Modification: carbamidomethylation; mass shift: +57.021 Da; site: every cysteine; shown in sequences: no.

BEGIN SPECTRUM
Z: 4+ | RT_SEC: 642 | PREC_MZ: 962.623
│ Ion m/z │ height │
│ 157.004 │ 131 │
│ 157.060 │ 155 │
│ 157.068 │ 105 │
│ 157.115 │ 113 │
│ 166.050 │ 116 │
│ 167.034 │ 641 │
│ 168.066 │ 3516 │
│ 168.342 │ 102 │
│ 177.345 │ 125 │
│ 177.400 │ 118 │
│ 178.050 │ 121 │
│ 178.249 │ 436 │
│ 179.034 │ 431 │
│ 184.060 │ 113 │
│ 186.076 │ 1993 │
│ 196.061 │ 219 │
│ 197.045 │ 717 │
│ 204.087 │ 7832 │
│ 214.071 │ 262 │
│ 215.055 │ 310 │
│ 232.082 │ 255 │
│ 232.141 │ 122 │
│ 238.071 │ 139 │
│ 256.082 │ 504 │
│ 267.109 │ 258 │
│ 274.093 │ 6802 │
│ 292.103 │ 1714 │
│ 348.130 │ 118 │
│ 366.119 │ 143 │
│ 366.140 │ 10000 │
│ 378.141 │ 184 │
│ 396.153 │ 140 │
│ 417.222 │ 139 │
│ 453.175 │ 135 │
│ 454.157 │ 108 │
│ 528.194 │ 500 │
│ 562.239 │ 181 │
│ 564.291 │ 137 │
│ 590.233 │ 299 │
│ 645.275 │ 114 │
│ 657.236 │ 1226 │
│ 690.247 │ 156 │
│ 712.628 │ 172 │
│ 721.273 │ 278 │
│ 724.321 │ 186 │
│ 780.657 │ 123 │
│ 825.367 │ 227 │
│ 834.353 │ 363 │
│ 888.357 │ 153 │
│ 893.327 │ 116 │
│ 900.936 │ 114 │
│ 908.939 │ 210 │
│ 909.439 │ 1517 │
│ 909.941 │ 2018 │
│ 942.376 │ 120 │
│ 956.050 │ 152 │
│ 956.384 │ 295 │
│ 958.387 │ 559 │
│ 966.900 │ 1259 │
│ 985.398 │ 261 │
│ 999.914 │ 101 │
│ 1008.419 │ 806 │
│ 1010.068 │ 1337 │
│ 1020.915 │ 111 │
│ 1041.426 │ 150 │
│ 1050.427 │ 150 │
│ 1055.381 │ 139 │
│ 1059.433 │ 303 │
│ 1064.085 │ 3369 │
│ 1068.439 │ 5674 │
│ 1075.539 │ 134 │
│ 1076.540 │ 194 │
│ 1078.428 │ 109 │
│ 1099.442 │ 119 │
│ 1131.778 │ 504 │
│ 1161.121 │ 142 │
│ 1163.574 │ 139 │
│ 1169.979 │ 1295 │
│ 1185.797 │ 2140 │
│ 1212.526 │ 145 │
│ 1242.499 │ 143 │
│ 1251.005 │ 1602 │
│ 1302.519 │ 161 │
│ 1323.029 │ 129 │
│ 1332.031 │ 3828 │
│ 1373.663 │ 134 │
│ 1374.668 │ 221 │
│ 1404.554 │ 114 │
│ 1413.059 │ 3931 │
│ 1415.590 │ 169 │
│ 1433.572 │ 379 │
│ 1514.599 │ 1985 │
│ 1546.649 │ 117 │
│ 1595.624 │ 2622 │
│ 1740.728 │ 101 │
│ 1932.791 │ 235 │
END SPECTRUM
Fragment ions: 232.141 y2 +GR | 417.222 y4 +GQ | 564.291 y5 +F | 724.321 y6 +C | 825.367 y7 +T | 985.398 y8 +C | 1099.442 y9 +N | 1212.526 y10 +L | 267.109 b2 +HE | 396.153 b3 +E | 453.175 b4 +G | 590.233 b5 +H | 721.273 b6 +M | 834.353 b7 +L | 378.141 b3-18 | 562.239 a5 | 168.066 HexNAc-2H2O | 186.076 HexNAc-H2O | 204.087 HexNAc | 274.093 NeuAc-H2O | 292.103 NeuAc | 366.140 HexHexNAc | 528.194 Hex2HexNAc | 657.236 HexHexNAcNeuAc | 712.628 Y1^3+ | 888.357 Y4^3+ | 942.376 Y5^3+ | 966.900 Y0^2+ | 1068.439 Y1^2+ | 1169.979 Y2^2+ | 1251.005 Y3^2+ | 1332.031 Y4^2+ | 1413.059 Y5^2+ | 1932.791 Y0
Potential peptides:
1. HEEGHMLN[Glycan:HexNAc4Hex5NeuAc1]CTCFGQGR isolated at M+1 - high, 90%
Modified residues: an N-glycan of composition HexNAc4Hex5NeuAc1 on N8; Theoretical neutral mass: 3845.4595 Da; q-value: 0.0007; From protein: Fibronectin (FN1, P02751); Residues: 535-550; Species: Homo sapiens; Measured neutral mass: 3846.463 Da (M+1 peak); Order taken from the database: H1-E2, G13-Q14, G15-R16

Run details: Biological source: Homo sapiens. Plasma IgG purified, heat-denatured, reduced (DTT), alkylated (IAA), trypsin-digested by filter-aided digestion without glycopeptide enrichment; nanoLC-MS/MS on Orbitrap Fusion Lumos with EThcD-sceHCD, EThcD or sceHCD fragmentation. Digested with trypsin. Acquired on Orbitrap Fusion Lumos with HCD.